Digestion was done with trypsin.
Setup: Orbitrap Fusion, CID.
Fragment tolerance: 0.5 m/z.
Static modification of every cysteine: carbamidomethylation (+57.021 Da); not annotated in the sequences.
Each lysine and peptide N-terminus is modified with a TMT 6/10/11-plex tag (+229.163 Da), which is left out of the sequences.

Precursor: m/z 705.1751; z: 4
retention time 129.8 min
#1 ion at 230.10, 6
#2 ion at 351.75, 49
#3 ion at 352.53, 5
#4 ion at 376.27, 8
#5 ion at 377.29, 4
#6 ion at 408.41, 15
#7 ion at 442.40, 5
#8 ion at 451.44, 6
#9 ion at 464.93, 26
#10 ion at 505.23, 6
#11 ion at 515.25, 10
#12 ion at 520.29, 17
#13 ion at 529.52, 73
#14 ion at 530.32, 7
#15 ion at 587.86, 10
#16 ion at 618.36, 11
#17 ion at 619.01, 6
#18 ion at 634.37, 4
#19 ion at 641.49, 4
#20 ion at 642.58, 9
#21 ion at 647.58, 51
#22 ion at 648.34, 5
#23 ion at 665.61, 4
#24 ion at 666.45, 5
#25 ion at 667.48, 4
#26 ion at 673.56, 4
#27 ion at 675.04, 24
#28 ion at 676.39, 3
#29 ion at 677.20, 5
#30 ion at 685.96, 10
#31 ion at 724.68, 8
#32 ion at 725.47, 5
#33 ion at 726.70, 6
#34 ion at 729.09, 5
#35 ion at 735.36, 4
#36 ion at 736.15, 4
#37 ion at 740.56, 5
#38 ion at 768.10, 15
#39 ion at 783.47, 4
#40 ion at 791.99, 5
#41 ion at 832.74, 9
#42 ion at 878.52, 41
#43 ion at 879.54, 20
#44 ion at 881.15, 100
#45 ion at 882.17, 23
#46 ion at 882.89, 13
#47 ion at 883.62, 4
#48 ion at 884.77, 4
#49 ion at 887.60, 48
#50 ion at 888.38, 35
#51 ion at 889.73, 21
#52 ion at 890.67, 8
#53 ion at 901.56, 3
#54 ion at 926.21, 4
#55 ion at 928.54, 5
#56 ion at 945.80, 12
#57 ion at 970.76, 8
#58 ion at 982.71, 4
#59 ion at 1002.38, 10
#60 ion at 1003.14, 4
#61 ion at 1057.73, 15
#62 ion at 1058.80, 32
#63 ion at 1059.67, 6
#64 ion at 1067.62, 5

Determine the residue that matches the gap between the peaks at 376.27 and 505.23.
A residue mass of 129.04, that of glutamate (E), matches the observed gap of 128.96.

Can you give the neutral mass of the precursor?
2816.671 Da, the result of (m/z minus 1.00728) times 4.

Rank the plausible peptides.
#1 KDLLEPESVIKPFEEK (confidence 99%)

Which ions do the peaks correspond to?
mz,ion
376.27,y1
505.23,y2
634.37,y3
878.52,y5
618.36,y6++
675.04,y7++
724.68,y8++
768.10,y9++
832.74,y10++
881.15,y11++
587.86,y11+++
945.80,y12++
1002.38,y13++
1058.80,y14++
351.75,b2++
408.41,b3++
928.54,b4
464.93,b4++
1057.73,b5
529.52,b5++
642.58,b7++
685.96,b8++
791.99,b10++
970.76,b11++
647.58,b11+++
879.54,y5 13C